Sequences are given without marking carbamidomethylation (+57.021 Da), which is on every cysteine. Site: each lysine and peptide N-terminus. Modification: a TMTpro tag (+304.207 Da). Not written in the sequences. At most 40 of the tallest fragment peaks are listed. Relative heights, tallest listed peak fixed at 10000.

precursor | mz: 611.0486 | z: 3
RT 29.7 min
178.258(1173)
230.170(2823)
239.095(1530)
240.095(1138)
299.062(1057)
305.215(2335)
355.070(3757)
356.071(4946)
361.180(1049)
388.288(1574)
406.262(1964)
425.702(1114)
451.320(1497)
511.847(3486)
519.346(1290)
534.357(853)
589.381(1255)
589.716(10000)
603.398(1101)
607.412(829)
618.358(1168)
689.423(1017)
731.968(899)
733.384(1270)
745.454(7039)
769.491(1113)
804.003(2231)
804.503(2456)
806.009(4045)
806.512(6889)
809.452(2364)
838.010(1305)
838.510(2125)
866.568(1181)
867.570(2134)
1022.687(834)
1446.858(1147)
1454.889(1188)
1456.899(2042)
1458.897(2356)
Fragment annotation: 451.320 (y(1) +K); 809.452 (y(4) +PNM[Oxidation]); 406.262 (b(1) +T); 519.346 (b(2) +L); 1022.687 (b(4) +AK); 511.847 (b(4) 2+); 534.357 (y(2)-CH4SO); 745.454 (y(4)-CH4SO); 589.716 (precursor-CH4SO 3+); 305.215 (cleaved tag)
Candidate peptides:
  TLAKPNM[Oxidation]K (90%)
Modifications: oxidation on M7 | Elemental formula: C63[13C]21H146N14[15N]6O21S | Calculated monoisotopic mass: 1830.1219 Da | Error: +1.1 ppm | Intensity explained: 35% | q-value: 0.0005 | Species: Mus musculus | Precursor neutral mass: 1830.124 Da | Residues whose order the peaks leave open: A3-K4, P5-M7

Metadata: The sample under study is from Mus musculus. Recorded for this sample: material: heart. The digest was prepared with trypsin. Which instrument and fragmentation? Orbitrap Fusion Lumos and HCD.